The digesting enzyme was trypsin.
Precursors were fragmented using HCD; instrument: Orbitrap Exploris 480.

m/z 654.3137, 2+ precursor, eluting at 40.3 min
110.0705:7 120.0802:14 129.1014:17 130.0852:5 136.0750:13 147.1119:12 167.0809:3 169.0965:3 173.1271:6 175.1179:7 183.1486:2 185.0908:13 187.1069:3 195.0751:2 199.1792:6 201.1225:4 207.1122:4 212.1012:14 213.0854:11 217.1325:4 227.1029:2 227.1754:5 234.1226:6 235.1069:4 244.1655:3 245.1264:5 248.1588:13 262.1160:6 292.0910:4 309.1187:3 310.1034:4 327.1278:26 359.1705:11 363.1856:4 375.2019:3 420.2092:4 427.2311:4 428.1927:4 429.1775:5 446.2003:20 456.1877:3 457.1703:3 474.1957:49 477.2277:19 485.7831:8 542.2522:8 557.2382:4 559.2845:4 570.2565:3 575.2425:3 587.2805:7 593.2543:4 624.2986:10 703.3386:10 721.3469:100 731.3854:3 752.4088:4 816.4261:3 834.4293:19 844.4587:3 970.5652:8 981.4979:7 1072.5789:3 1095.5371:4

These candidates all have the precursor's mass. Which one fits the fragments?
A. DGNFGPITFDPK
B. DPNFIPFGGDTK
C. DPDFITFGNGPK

Answer: B

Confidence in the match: 99%
Labelled peaks: 147.1119: y1; 248.1588: y2; 363.1856: y3; 420.2092: y4; 477.2277: y5; 624.2986: y6; 721.3469: y7; 834.4293: y8; 981.4979: y9; 1095.5371: y10; 213.0854: b2; 327.1278: b3; 474.1957: b4; 587.2805: b5; 129.1014: y1-H2O; 130.0852: y1-NH3; 703.3386: y7-H2O; 816.4261: y8-H2O; 195.0751: b2-H2O; 309.1187: b3-H2O; 310.1034: b3-NH3; 456.1877: b4-H2O; 457.1703: b4-NH3; 570.2565: b5-NH3; 185.0908: a2; 446.2003: a4; 559.2845: a5; 212.1012: internal PN; 217.1325: internal PF-CO; 234.1226: internal NF-CO; 245.1264: internal PF; 262.1160: internal NF; 359.1705: internal PNF; 375.2019: internal NFI; 575.2425: internal PFGGDT; 120.0802: Imm-F